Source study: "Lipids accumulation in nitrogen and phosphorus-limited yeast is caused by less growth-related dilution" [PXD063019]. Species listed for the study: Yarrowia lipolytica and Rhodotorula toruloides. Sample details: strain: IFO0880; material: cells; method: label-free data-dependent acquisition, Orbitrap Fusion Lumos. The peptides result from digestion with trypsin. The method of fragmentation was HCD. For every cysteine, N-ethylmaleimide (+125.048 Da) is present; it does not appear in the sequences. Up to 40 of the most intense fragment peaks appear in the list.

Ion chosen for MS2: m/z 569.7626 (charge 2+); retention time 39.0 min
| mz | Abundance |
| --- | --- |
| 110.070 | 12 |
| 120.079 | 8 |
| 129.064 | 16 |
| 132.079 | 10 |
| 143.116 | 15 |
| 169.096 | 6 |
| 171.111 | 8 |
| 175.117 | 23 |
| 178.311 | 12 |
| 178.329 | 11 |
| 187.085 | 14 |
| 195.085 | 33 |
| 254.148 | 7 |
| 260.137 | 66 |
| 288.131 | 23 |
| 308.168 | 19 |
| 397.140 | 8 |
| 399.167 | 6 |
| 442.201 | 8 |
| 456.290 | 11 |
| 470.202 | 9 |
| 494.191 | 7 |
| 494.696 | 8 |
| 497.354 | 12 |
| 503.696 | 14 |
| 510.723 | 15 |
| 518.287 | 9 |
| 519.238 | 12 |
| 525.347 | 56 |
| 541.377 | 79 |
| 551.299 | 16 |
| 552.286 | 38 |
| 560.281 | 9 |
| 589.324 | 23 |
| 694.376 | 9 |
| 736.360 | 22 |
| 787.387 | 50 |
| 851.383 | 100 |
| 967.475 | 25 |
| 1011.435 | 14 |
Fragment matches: 851.383 -> y(7), 260.137 -> a(2), 787.387 -> y(7)-CH4SO, 175.117 -> y(1), 288.131 -> b(2), 589.324 -> y(5), 736.360 -> y(6), 510.723 -> y(8)-NH3++, 519.238 -> y(8)++, 518.287 -> y(4)
Putative peptide: TWDM[+15.9949]AEITR
Assignment confidence: secure
Molecular formula: C48H75N13O17S | Calculated mass: 1137.5125 Da | Error: -1.6 ppm | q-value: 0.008 | Stretches of unproven order: E6-T8